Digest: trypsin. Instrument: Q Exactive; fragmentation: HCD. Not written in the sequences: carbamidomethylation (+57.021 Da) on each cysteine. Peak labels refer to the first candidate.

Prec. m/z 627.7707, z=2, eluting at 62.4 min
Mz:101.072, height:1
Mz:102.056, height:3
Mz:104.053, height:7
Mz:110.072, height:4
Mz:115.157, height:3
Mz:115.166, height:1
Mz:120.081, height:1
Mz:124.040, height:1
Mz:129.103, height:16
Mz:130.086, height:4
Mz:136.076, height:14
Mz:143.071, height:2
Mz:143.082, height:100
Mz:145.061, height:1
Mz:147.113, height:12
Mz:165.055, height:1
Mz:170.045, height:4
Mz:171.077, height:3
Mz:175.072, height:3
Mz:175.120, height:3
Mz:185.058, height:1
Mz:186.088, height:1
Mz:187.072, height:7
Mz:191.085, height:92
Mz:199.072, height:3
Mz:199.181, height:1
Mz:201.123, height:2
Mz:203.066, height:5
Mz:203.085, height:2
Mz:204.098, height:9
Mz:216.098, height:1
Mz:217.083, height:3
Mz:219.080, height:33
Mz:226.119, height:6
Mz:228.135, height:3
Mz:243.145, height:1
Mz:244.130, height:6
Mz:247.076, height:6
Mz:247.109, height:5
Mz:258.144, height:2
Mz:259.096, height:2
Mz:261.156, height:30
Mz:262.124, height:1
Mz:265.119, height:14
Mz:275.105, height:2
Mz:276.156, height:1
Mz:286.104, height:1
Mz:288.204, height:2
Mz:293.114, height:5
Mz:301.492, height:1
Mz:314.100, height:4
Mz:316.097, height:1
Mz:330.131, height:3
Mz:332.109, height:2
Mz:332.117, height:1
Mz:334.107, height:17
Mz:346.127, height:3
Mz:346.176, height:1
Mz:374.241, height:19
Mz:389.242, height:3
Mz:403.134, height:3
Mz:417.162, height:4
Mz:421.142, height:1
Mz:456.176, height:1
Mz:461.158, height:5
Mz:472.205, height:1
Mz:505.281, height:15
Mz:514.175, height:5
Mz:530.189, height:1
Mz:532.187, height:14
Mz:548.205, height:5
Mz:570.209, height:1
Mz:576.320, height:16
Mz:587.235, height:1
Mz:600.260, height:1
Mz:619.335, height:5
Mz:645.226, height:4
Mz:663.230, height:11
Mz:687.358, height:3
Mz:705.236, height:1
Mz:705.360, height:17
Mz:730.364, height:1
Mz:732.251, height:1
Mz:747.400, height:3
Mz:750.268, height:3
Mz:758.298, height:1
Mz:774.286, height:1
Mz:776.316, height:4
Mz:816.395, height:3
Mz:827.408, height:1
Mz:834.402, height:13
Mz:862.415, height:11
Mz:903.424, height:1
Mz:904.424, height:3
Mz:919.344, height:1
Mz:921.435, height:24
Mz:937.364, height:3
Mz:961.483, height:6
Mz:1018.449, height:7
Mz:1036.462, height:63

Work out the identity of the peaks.
y(1) = 147.113 | y(2) = 261.156 | y(3) = 374.241 | y(4) = 505.281 | y(5) = 576.320 | y(6) = 705.360 | y(7) = 834.402 | y(8) = 921.435 | y(9) = 1036.462 | b(2) = 219.080 | b(3) = 334.107 | b(4) = 421.142 | b(7) = 750.268 | y(1)-H2O = 129.103 | y(1)-NH3 = 130.086 | y(2)-H2O = 243.145 | y(2)-NH3 = 244.130 | y(7)-H2O = 816.395 | y(8)-H2O = 903.424 | y(9)-H2O = 1018.449 | b(3)-H2O = 316.097 | b(7)-H2O = 732.251 | a(2) = 191.085 | internal DS-CO = 175.072 | internal DS-H2O = 185.058 | internal SE-H2O = 199.072 | internal DS = 203.066 | internal AM = 203.085 | internal SE = 217.083 | internal IN = 228.135 | internal MD = 247.076 | internal DSE-H2O = 314.100 | internal EEA = 330.131 | internal DSE = 332.109 | internal SEE = 346.127 | internal SEEA = 417.162 | immonium E = 102.056 | immonium M = 104.053

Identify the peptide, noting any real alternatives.
SMDSEEAMINK, probability 99%

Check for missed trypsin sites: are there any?
None present.

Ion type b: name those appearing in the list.
b2, b3, b4 and b7.

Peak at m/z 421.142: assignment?
The ion b(4) accounts for m/z 421.142: the first 4 residues (SMDS), charge 1+.